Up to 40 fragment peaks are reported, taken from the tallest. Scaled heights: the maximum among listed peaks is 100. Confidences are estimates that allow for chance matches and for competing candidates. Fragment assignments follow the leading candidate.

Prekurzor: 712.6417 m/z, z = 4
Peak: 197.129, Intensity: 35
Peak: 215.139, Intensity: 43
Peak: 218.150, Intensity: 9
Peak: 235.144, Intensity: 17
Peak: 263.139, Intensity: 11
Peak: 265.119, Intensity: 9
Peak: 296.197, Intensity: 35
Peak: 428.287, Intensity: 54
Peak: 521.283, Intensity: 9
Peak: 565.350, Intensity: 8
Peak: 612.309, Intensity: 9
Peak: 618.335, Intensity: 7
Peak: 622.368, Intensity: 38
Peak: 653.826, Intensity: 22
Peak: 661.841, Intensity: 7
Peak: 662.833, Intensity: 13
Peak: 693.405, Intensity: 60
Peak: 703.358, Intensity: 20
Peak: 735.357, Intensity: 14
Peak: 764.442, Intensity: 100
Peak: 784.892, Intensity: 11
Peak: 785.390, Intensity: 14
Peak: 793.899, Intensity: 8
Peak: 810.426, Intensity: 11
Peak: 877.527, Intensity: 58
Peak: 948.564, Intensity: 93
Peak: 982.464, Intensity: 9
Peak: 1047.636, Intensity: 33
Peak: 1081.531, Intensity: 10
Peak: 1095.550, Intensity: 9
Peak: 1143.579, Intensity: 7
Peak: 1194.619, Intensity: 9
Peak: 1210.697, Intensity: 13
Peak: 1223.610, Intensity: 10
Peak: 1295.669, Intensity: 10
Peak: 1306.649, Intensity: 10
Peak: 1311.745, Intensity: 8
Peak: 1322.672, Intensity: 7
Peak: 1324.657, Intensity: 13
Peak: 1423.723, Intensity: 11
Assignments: y8 764.442, y10 948.564, y7 693.405, y9 877.527, y4 428.287, b2 215.139, y6 622.368, b3-H2O 296.197, b2-H2O 197.129, y11 1047.636, int VY-CO 235.144, y12 1210.697, int VY 263.139, b15-H2O 2+ 810.426, b11 1295.669, y2 218.150, int YT 265.119, y5 565.350, y13 1311.745
Likeliest peptide: LTVYTTRPDTFLGATYVAIAAGHPLAK
ID confidence: 99%
PTMs: none
Error: +1.6 ppm
Intensity explained: 74%
Backbone bonds with an ion: 13 of 26
From protein: Leucine--tRNA ligase (leuS, Q7N755)
Precursor neutral mass: 2846.538 Da

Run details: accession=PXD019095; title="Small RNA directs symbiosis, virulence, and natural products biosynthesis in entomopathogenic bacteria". This one is from Photorhabdus laumondii. Proteolysis was carried out with trypsin. The experiment used Q Exactive as its mass spectrometer.